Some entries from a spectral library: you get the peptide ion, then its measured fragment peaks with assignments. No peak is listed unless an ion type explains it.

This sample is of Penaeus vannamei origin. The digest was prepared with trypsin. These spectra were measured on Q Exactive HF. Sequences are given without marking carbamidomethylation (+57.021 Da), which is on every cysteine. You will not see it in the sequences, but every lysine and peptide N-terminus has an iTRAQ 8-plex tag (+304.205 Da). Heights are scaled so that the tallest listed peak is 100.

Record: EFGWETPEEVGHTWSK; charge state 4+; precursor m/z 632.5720
102.055,13.1 "immonium E"
110.072,21.5 "immonium H"
159.092,100.0 "immonium W"
160.097,11.8 "immonium W M+1"
356.146,8.6 "int. PEE"
434.252,26.8 "b1"
451.316,60.6 "y1"
538.348,17.1 "y2"
581.320,10.5 "b2"
610.350,10.3 "a3"
638.344,31.4 "b3"
724.429,10.0 "y3"
737.387,17.9 "y10++"
796.424,8.0 "a4"
824.419,14.4 "b4"
953.466,9.7 "b5"
Estimated probability: 99%

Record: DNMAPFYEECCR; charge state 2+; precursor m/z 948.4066
112.087,9.7 "immonium R-NH3"
133.043,8.7 "immonium C(cam)"
136.076,20.6 "immonium Y"
158.093,8.3 "y1-NH3"
175.119,37.8 "y1"
217.133,10.1 "int. PF-CO"
245.128,13.2 "int. PF"
293.113,6.8 "int. YE"
318.124,11.1 "y2-NH3"
420.237,100.0 "b1"
478.153,11.8 "y3-NH3"
495.178,20.2 "y3"
517.252,6.3 "b2-NH3"
534.279,53.4 "b2"
624.217,22.6 "y4"
637.326,30.6 "a3"
665.319,58.0 "b3"
708.367,10.4 "a4"
736.362,52.9 "b4"
753.272,8.4 "y5"
916.331,7.5 "y6"
980.479,9.0 "b6"
1063.398,6.8 "y7"
1160.447,62.5 "y8"
1231.489,21.3 "y9"
1362.524,13.5 "y10"
1459.553,7.5 "y11-NH3"
1476.567,24.9 "y11"
1477.575,25.2 "y11 M+1"
Estimated probability: 99%